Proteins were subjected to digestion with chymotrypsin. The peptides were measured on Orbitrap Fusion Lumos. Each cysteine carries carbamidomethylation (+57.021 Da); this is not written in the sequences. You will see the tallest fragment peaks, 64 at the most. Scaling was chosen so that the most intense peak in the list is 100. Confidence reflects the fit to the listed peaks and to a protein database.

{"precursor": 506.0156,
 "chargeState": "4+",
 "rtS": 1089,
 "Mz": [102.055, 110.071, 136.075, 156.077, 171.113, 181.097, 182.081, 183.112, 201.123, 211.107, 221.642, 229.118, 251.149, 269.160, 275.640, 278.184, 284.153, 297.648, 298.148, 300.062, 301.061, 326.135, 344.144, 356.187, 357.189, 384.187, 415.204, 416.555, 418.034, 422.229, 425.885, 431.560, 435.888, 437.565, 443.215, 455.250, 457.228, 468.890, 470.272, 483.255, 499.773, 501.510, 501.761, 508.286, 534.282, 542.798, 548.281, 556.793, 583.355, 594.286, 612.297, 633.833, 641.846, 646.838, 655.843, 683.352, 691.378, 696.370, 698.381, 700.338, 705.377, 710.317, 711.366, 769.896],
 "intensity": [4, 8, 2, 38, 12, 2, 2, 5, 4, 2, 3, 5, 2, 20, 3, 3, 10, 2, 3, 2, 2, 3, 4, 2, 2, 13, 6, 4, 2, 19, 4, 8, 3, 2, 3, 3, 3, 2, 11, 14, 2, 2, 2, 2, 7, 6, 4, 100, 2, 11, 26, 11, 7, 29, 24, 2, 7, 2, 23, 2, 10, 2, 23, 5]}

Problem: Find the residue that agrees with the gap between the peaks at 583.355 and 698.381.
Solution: The residue matching the gap of 115.026 is aspartate (D), residue mass 115.027.

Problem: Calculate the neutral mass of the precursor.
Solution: 2020.033 Da [(m/z − 1.00728) × 4].

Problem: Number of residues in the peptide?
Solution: 18 amino acid residues.

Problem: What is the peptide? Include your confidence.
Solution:
  AREILDSRGNPTVEVDLH - 0.99

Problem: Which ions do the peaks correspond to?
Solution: 102.055 [imm(E)], 110.071 [imm(H)], 156.077 [y1], 183.112 [internal TV-18], 201.123 [internal TV], 229.118 [internal LD], 251.149 [y2-18], 269.160 [y2], 297.648 [y5-18^2], 326.135 [internal EVD-18], 344.144 [internal EVD], 356.187 [y6^2], 357.189 [b3], 384.187 [y3], 415.204 [internal SRGN], 437.565 [b12^3], 443.215 [internal VEVD], 457.228 [internal EVDL], 470.272 [b4], 483.255 [y4], 499.773 [b9^2], 501.510 [parent-18^4], 501.761 [parent-17^4], 548.281 [b10-17^2], 556.793 [b10^2], 583.355 [b5], 594.286 [y5-18], 612.297 [y5], 646.838 [b12-18^2], 655.843 [b12^2], 696.370 [b13-18^2], 698.381 [b6], 705.377 [b13^2], 711.366 [y6], 769.896 [b14^2]

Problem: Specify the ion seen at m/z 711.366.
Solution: At m/z 711.366: y6, corresponding to the last 6 residues (VEVDLH), charge 1+.

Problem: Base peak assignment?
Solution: The annotation at m/z 556.793 is b10^2, which stands for the first 10 residues (AREILDSRGN), charge 2+.

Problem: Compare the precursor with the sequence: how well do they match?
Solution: The m/z calculates to 506.0157, so the error is -0.2 ppm.

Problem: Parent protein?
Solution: Beta-enolase (ENO3, P13929), residues 8 to 25.